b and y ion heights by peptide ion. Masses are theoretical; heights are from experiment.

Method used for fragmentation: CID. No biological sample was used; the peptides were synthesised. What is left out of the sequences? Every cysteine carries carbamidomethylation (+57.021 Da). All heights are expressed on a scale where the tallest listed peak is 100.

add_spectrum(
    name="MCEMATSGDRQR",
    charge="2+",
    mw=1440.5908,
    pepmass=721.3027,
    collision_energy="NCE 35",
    mz_array=[292.078,303.178,359.683,410.207,421.121,445.726,459.279,511.246,552.161,570.218,574.306,575.767,623.199,631.327,655.782,724.246,811.278,819.407,868.300,890.444,983.327,1021.484,1139.428,1150.527,1267.486,1310.558],
    intensity_array=[12.7,31.4,2.5,4.2,41.3,7.9,100.0,64.3,11.3,1.4,3.0,16.7,8.9,5.6,15.1,1.7,3.6,4.3,1.5,4.4,23.6,1.7,11.3,2.2,12.7,0.4],
    label=["b2","y2","y6 2+","y7 2+","b3","y8 2+","y3","y9 2+","b4","b10 2+","y4","y10 2+","b5","y5","y11 2+","b6","b7","y7","b8","y8","b9","y9","b10","y10","b11","y11"]
)

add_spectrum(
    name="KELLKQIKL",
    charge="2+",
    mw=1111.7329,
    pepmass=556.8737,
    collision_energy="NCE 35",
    mz_array=[251.173,258.145,260.197,315.221,371.229,373.281,427.279,428.305,484.313,491.326,492.826,501.340,612.408,629.434,740.466,742.519,853.551,855.603,981.646,984.645],
    intensity_array=[0.1,3.4,8.2,0.1,4.1,2.7,3.2,1.1,12.0,100.0,15.6,4.6,8.8,9.3,3.7,6.2,25.9,14.7,0.6,13.0],
    label=["y4 2+","b2","y2","y5 2+","b3","y3","b7 2+","y7 2+","b4","b8 2+","y8 2+","y4","b5","y5","b6","y6","b7","y7","b8","y8"]
)

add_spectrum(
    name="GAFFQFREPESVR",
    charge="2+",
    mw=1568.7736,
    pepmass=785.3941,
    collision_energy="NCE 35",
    mz_array=[274.187,276.134,358.682,361.219,423.203,427.719,436.733,490.262,492.240,510.267,540.767,551.261,574.296,587.315,605.288,647.831,648.804,698.330,698.338,716.357,721.365,756.883,854.431,872.458,983.473,1019.527,1080.526,1147.585,1209.569,1294.654,1296.601,1395.669,1441.722],
    intensity_array=[2.1,8.7,0.3,30.9,4.8,0.3,1.4,1.6,0.5,2.6,0.4,4.3,2.4,100.0,0.6,5.0,1.0,10.9,10.9,22.0,5.8,2.5,21.2,4.0,66.9,1.3,1.8,0.8,42.6,0.3,8.2,20.2,0.1],
    label=["y2","b3","y6 2+","y3","b4","b7 2+","y7 2+","y4","b8 2+","y8 2+","b9 2+","b5","y9 2+","y5","b10 2+","y10 2+","b11 2+","b6","b12 2+","y6","y11 2+","y12 2+","b7","y7","b8","y8","b9","y9","b10","y10","b11","b12","y11"]
)

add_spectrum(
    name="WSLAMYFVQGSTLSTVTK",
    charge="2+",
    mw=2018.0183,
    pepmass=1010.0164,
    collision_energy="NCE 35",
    mz_array=[347.229,387.203,447.251,448.277,458.240,511.280,535.309,589.280,634.348,648.393,749.440,752.344,781.400,816.919,836.472,873.461,893.494,899.412,998.480,1021.552,1120.621,1126.539,1183.560,1267.689,1270.593,1371.640,1430.753,1484.724,1561.793,1571.756,1632.830,1672.804,1771.872],
    intensity_array=[1.3,5.2,5.9,13.3,7.1,1.1,24.4,12.2,3.9,11.9,9.9,20.7,15.0,5.9,43.5,16.8,100.0,12.6,18.7,64.9,53.6,24.9,8.4,85.9,8.6,3.4,84.4,7.5,27.8,15.2,7.6,6.3,2.9],
    label=["y3","b3","y9 2+","y4","b4","y10 2+","y5","b5","y12 2+","y6","y7","b6","y14 2+","y15 2+","y8","y16 2+","y9","b7","b8","y10","y11","b9","b10","y12","b11","b12","y13","b13","y14","b14","y15","b15","b16"]
)

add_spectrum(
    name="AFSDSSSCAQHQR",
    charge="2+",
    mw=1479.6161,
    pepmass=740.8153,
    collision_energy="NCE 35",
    mz_array=[303.178,400.185,421.172,440.236,443.701,487.217,530.733,568.295,588.247,589.730,631.763,639.332,653.759,682.268,705.297,799.363,842.299,886.395,973.427,1041.394,1060.459,1175.486,1178.453,1262.518,1306.512],
    intensity_array=[24.1,2.0,3.3,47.2,10.9,18.0,59.9,33.4,30.7,2.5,100.0,42.7,9.0,12.5,20.9,46.9,2.0,61.1,37.8,13.7,22.1,15.1,31.1,24.2,29.3],
    label=["y2","y6 2+","b4","y3","y7 2+","y8 2+","y9 2+","y4","y10 2+","b11 2+","y11 2+","y5","b12 2+","b7","y12 2+","y6","b8","y7","y8","b10","y9","y10","b11","y11","b12"]
)

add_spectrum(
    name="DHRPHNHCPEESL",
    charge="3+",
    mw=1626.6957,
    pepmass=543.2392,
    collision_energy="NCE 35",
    mz_array=[205.101,219.134,253.093,322.157,348.177,379.178,409.194,436.184,447.708,477.219,506.247,527.723,561.735,574.272,576.249,610.262,640.771,643.306,688.312,705.292,734.303,748.808,756.842,757.349,871.361,894.408,985.404,1054.438,1122.463],
    intensity_array=[0.2,13.1,1.3,0.7,2.3,0.5,1.9,0.1,7.9,0.3,5.3,17.4,0.1,6.1,1.0,2.5,27.0,0.7,6.3,100.0,5.8,49.5,1.2,1.2,0.2,0.8,0.2,0.7,0.3],
    label=["b3 2+","y2","b2","b5 2+","y3","b6 2+","b3","y7 2+","b7 2+","y4","b4","b8 2+","y9 2+","y5","b9 2+","y10 2+","b10 2+","b5","y11 2+","b11 2+","y6","b12 2+","y12 2+","b6","y7","b7","y8","b8","y9"]
)

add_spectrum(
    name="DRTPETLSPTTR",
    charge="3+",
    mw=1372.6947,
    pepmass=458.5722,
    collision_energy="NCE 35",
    mz_array=[175.119,187.095,189.111,235.622,237.637,272.135,276.167,281.153,300.143,337.695,350.667,373.183,377.214,388.219,407.209,450.725,452.740,470.236,474.267,499.251,501.267,549.775,551.791,561.299,599.278,600.299,674.383,700.326,775.431,813.410,900.442,904.473,997.495,1001.526],
    intensity_array=[2.2,1.3,0.2,0.5,32.7,8.6,2.3,34.4,3.7,7.3,10.6,2.5,7.0,8.0,67.2,85.0,71.0,0.3,100.0,1.6,0.8,2.3,1.1,61.7,11.9,5.1,5.0,13.3,1.7,15.4,9.1,0.1,0.1,0.4],
    label=["y1","b3 2+","y3 2+","b4 2+","y4 2+","b2","y2","y5 2+","b5 2+","y6 2+","b6 2+","b3","y3","y7 2+","b7 2+","b8 2+","y8 2+","b4","y4","b9 2+","y9 2+","b10 2+","y10 2+","y5","b5","b11 2+","y6","b6","y7","b7","b8","y8","b9","y9"]
)

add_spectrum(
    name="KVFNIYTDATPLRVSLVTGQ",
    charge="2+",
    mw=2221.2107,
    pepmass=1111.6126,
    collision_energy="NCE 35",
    mz_array=[375.239,404.214,489.282,517.298,535.322,577.298,602.366,604.330,621.364,625.824,682.366,703.398,729.402,760.417,765.429,809.951,853.467,859.500,866.477,867.475,910.009,924.497,959.543,972.584,981.504,1010.067,1038.578,1047.565,1052.541,1069.636,1153.589,1170.684,1241.721,1250.642,1356.748,1363.726,1457.796,1519.827,1618.895,1620.859,1705.927,1733.943,1819.011,1847.986,1918.080,1995.055],
    intensity_array=[4.5,2.1,2.2,2.5,1.0,0.1,14.9,3.2,2.1,0.3,0.4,4.1,0.4,3.1,18.3,2.3,4.4,15.8,17.5,7.5,19.0,3.0,57.5,3.9,53.0,59.8,49.1,10.5,23.4,100.0,38.6,30.3,70.6,0.9,23.7,5.6,34.3,7.8,10.8,51.0,4.8,7.3,5.6,7.8,2.7,3.8],
    label=["b3","y4","b4","y5","y10 2+","b10 2+","b5","y6","y12 2+","b11 2+","b12 2+","y7","y14 2+","b13 2+","b6","b14 2+","b15 2+","y8","b7","y16 2+","b16 2+","y17 2+","b17 2+","y9","b8","b18 2+","b19 2+","y19 2+","b9","y10","b10","y11","y12","b11","y13","b12","y14","b13","b14","y15","b15","y16","b16","y17","b17","y18"]
)

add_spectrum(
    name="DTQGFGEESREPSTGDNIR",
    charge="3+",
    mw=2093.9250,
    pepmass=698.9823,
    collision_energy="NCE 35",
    mz_array=[201.627,217.082,259.140,288.203,338.175,345.140,402.162,402.246,430.217,494.738,517.273,549.230,554.239,572.789,574.294,606.252,616.305,618.760,667.286,675.342,680.826,710.802,735.294,745.348,761.326,762.374,773.858,789.837,847.350,847.392,859.427,864.337,875.903,904.372,939.932,951.369,960.914,988.469,990.456,1107.470,1236.513],
    intensity_array=[0.1,1.6,0.7,0.6,1.8,2.9,9.5,9.5,18.7,1.6,2.5,14.3,4.4,11.2,9.0,6.9,22.8,30.1,9.9,10.8,34.3,0.4,3.4,10.2,5.2,7.8,96.0,1.8,27.1,27.1,31.5,5.3,100.0,2.0,25.2,4.6,2.0,3.0,0.7,1.7,10.4],
    label=["y3 2+","b2","y4 2+","y2","y6 2+","b3","b4","y3","y8 2+","y9 2+","y4","b5","b10 2+","y10 2+","y5","b6","y11 2+","b11 2+","b12 2+","y6","y12 2+","b13 2+","b7","y13 2+","b14 2+","y7","y14 2+","b15 2+","b16 2+","y15 2+","y8","b8","y16 2+","b17 2+","y17 2+","b9","b18 2+","y9","y18 2+","b10","b11"]
)

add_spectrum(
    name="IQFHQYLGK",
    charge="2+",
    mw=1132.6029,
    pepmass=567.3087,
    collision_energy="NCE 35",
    mz_array=[204.134,242.150,317.218,327.672,373.203,389.218,409.203,446.737,465.745,480.282,494.256,510.767,526.277,608.340,654.336,745.399,817.399,892.468,930.483,987.505,1020.526],
    intensity_array=[6.3,22.2,4.5,0.2,2.5,6.9,0.2,20.3,0.6,10.4,1.0,12.8,9.2,14.1,7.2,26.5,7.3,100.0,22.1,8.9,2.1],
    label=["y2","b2","y3","b5 2+","y6 2+","b3","b6 2+","y7 2+","b7 2+","y4","b8 2+","y8 2+","b4","y5","b5","y6","b6","y7","b7","b8","y8"]
)

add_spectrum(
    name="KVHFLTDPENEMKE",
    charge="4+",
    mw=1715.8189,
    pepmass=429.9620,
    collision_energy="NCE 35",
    mz_array=[148.060,171.438,183.118,204.102,209.132,228.171,268.623,276.155,281.157,313.195,313.508,325.644,356.522,363.719,365.230,390.166,394.536,407.196,421.232,437.551,438.692,469.758,481.231,496.205,497.226,512.298,523.929,530.249,534.280,536.238,546.729,591.301,603.271,625.382,650.281,655.822,721.343,726.430,745.335,779.324,841.457,876.377,1067.552],
    intensity_array=[5.9,0.1,0.4,0.4,0.3,1.0,1.3,8.6,0.2,3.1,3.1,27.7,75.9,2.1,2.0,1.0,23.4,30.7,100.0,22.8,6.1,48.4,1.6,0.1,1.5,5.1,7.8,3.5,56.8,22.1,1.2,14.3,0.6,0.5,38.2,5.7,8.3,1.2,1.7,0.1,1.8,0.1,0.1],
    label=["y1","b4 3+","b3 2+","y3 2+","b5 3+","b2","y4 2+","y2","b7 3+","b5 2+","b8 3+","y5 2+","b9 3+","b6 2+","b3","y6 2+","b10 3+","y3","b7 2+","b11 3+","y7 2+","b8 2+","b12 3+","y8 2+","y12 3+","b4","b13 3+","y13 3+","b9 2+","y4","y9 2+","b10 2+","y10 2+","b5","y5","b11 2+","b12 2+","b6","y12 2+","y6","b7","y7","b9"]
)

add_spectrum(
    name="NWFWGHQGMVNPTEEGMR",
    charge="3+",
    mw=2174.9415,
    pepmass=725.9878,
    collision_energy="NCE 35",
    mz_array=[301.130,306.159,311.137,361.661,363.181,410.187,414.682,448.198,467.208,492.223,516.743,572.743,582.263,610.774,621.266,622.277,634.277,674.803,679.298,691.299,722.314,743.332,771.843,819.367,828.358,842.870,864.883,933.409,938.417,956.416,1001.422,1013.438,1031.457,1032.478,1144.478,1163.518,1220.540,1243.547,1348.598,1357.589,1728.758],
    intensity_array=[9.7,0.5,0.2,1.5,3.6,18.6,0.2,11.7,14.0,7.3,4.5,13.5,1.4,1.6,6.9,27.3,3.5,5.6,46.2,3.3,0.3,2.9,15.7,55.0,1.6,3.4,36.0,26.1,100.0,0.7,1.7,3.3,3.2,6.3,8.0,0.6,0.5,7.5,0.3,6.0,0.1],
    label=["b2","y2","y5 2+","y6 2+","y3","y7 2+","b6 2+","b3","y8 2+","y4","y9 2+","b9 2+","y10 2+","y11 2+","y5","b10 2+","b4","y12 2+","b11 2+","b5","y6","y13 2+","y14 2+","y7","b6","b14 2+","y15 2+","y8","y16 2+","b7","b17 2+","b8","y17 2+","y9","b9","y10","y11","b10","y12","b11","y15"]
)

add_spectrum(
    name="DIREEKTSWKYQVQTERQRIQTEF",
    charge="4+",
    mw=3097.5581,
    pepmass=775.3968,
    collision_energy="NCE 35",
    mz_array=[229.118,257.805,291.487,295.129,320.498,322.156,359.865,382.524,385.219,386.203,396.177,397.214,425.223,436.562,436.727,461.243,479.248,479.577,480.243,512.271,514.262,522.263,524.235,539.294,555.286,573.283,597.972,603.815,609.311,631.655,637.319,637.330,643.305,652.010,654.339,674.669,714.036,718.368,718.862,726.703,767.902,769.389,776.729,793.420,819.428,821.423,831.932,832.426,862.442,872.447,896.455,901.804,905.456,913.463,921.479,935.486,946.979,957.490,959.479,977.511,978.500,995.184,1011.500,1070.550,1077.580,1089.551,1114.066,1145.559,1153.580,1164.590,1206.623,1228.638,1231.630,1273.654,1307.670,1357.680,1436.717,1564.775],
    intensity_array=[0.2,0.1,0.1,0.2,0.2,0.3,0.2,0.4,1.1,0.7,0.4,0.3,0.2,1.4,1.4,0.2,0.7,0.7,0.8,0.4,1.9,0.4,0.6,2.7,1.2,1.3,0.4,1.2,0.4,0.8,16.8,16.8,6.9,6.3,2.2,0.8,4.7,12.6,12.6,1.2,2.6,0.2,0.5,1.4,6.9,1.7,19.6,19.6,3.7,1.6,3.3,1.1,2.5,100.0,1.3,1.3,0.7,1.3,2.1,32.3,17.1,0.4,1.9,8.7,0.9,0.4,8.4,3.1,0.2,2.7,0.1,0.1,0.1,0.5,0.1,0.1,0.1,0.1],
    label=["b2","b6 3+","b7 3+","y2","b8 3+","b5 2+","y8 3+","b9 3+","b3","b6 2+","y3","y6 2+","b10 3+","y10 3+","b7 2+","y7 2+","y11 3+","b11 3+","b8 2+","y12 3+","b4","b12 3+","y4","y8 2+","b13 3+","b9 2+","b14 3+","y9 2+","y14 3+","b15 3+","y5","b10 2+","b5","y15 3+","y10 2+","b16 3+","y16 3+","y11 2+","b11 2+","b17 3+","y12 2+","b18 3+","y18 3+","y6","y19 3+","b19 3+","y13 2+","b13 2+","y20 3+","b7","b14 2+","b21 3+","y21 3+","y14 2+","y7","b22 3+","b15 2+","y22 3+","b8","y15 2+","b23 3+","y23 3+","b16 2+","y16 2+","y8","b17 2+","y17 2+","b9","b18 2+","y18 2+","y9","y19 2+","b19 2+","b10","y10","y21 2+","b11","b12"]
)

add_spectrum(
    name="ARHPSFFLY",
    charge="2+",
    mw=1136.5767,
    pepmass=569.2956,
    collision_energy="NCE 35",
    mz_array=[182.081,228.146,275.148,295.165,348.682,365.204,422.217,442.234,462.257,478.759,533.777,549.289,589.302,676.334,696.358,773.387,843.426,910.446,956.510],
    intensity_array=[1.8,2.4,0.3,7.2,2.4,6.6,46.8,1.9,0.8,100.0,0.1,3.1,1.0,0.2,10.7,6.7,20.7,2.4,5.9],
    label=["y1","b2","b5 2+","y2","b6 2+","b3","b7 2+","y3","b4","b8 2+","y8 2+","b5","y4","y5","b6","y6","b7","y7","b8"]
)